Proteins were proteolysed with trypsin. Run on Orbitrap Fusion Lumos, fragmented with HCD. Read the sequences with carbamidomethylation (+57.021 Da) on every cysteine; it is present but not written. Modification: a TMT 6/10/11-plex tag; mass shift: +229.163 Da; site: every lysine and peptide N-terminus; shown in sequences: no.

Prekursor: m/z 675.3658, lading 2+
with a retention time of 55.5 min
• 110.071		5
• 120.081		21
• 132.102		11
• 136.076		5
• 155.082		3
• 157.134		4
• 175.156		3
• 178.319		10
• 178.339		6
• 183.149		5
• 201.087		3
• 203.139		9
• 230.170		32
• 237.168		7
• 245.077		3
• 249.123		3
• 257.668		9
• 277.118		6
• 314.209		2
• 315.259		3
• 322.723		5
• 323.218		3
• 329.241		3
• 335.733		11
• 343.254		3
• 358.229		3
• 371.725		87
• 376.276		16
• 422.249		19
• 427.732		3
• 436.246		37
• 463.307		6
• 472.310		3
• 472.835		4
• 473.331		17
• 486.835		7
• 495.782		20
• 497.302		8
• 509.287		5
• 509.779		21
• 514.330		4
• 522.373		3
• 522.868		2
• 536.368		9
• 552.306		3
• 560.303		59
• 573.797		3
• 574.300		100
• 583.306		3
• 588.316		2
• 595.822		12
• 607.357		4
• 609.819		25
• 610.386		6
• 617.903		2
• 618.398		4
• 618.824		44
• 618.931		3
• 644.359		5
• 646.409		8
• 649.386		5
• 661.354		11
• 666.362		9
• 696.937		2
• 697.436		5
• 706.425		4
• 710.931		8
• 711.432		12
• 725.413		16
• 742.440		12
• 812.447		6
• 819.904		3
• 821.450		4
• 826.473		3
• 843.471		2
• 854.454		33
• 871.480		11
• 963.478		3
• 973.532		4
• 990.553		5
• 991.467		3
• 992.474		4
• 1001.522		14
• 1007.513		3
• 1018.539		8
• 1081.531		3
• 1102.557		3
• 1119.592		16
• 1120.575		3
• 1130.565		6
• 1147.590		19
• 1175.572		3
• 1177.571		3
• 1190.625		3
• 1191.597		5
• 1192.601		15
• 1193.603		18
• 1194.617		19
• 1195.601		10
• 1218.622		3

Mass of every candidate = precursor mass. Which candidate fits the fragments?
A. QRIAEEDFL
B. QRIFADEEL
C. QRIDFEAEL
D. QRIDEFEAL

Candidate D: QRIDEFEAL. Matching the b and y ions to the spectrum gives 5 for A, 5 for B, 9 for C and 13 for D.

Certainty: firm
Marked peaks:
  132.102 y1+
  203.139 y2+
  358.229 b1+
  514.330 b2+
  742.440 b4+
  371.725 b4++
  871.480 b5+
  436.246 b5++
  509.779 b6++
  1147.590 b7+
  574.300 b7++
  1218.622 b8+
  609.819 b8++
  497.302 b2-NH3+
  610.386 b3-NH3+
  725.413 b4-NH3+
  854.454 b5-NH3+
  427.732 b5-NH3++
  1001.522 b6-NH3+
  1130.565 b7-NH3+
  1119.592 a7+
  666.362 prec-H2O++
  201.087 internal-EA
  245.077 internal-DE
  249.123 internal-EF-CO
  277.118 internal-EF
  120.081 immonium F
  230.170 whole tag